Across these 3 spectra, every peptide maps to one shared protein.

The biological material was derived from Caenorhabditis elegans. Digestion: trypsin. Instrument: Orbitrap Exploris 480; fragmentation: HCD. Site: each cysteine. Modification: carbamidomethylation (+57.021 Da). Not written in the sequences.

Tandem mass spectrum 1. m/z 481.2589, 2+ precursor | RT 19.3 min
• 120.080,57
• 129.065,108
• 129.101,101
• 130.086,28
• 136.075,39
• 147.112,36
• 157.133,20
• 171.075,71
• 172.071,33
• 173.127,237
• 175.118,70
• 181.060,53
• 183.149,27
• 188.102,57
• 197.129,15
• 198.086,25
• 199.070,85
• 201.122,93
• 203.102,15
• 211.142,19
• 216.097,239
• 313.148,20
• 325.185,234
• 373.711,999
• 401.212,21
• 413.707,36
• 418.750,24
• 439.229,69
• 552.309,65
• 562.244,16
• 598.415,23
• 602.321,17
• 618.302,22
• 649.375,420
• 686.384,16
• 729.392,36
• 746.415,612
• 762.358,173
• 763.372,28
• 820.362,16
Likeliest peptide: TNPPIYTR
Est. probability: 0.99
Annotation:
- 136.075: imm. Y
- 175.118: y1
- 183.149: int PI-CO
- 188.102: a2
- 198.086: b2-H2O
- 199.070: b2-NH3
- 211.142: int PI
- 216.097: b2
- 313.148: b3
- 325.185: y5 2+
- 373.711: y6 2+
- 439.229: y3
- 552.309: y4
- 729.392: y6-NH3
- 746.415: y6

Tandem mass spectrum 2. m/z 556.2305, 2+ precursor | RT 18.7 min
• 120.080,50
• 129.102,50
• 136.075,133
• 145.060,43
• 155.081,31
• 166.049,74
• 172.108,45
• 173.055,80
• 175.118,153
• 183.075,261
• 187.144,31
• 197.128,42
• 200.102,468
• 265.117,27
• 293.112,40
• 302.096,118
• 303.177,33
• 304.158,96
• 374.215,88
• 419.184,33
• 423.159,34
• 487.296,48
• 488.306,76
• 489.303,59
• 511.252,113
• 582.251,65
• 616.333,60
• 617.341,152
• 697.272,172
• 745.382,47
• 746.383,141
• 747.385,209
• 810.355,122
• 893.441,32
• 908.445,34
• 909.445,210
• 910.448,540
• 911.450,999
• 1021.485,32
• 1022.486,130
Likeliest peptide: DGEIDYDER
Est. probability: 0.99
Annotation:
- 136.075: imm. Y
- 145.060: a2
- 173.055: b2
- 175.118: y1
- 302.096: b3
- 304.158: y2
- 419.184: y3
- 582.251: y4
- 697.272: y5
- 810.355: y6

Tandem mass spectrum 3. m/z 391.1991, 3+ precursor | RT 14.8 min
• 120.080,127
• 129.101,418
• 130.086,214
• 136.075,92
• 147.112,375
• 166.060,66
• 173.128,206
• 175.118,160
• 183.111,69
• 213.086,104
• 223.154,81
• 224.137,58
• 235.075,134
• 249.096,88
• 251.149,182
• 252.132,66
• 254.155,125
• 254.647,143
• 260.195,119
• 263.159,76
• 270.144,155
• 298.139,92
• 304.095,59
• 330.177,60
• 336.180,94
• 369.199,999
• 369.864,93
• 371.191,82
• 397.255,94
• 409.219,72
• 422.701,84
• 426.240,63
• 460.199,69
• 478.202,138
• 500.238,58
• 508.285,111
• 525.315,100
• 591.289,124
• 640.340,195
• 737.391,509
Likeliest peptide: M[Oxidation]SSLPDQHIK
Est. probability: 0.99
Annotation:
- 129.101: y1-H2O
- 130.086: y1-NH3
- 147.112: y1
- 213.086: int PD
- 223.154: int HI-CO
- 235.075: b2
- 251.149: int HI
- 254.647: y4-NH3 2+
- 260.195: y2
- 263.159: y4 2+
- 304.095: b3-H2O
- 369.199: y6 2+
- 369.864: parent-CH4SO 3+
- 371.191: b4-CH4SO
- 397.255: y3
- 478.202: int PDQH
- 508.285: y4-NH3
- 525.315: y4
- 591.289: int PDQHI
- 640.340: y5
- 737.391: y6

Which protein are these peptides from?
Nuclear RNAi defective-3 protein (nrde-3, Q21691).

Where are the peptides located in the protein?
TNPPIYTR (236-243), DGEIDYDER (378-386), MSSLPDQHIK (521-530).

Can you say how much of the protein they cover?
Of the 1057 residues in the protein, the peptides cover 27, or 3%.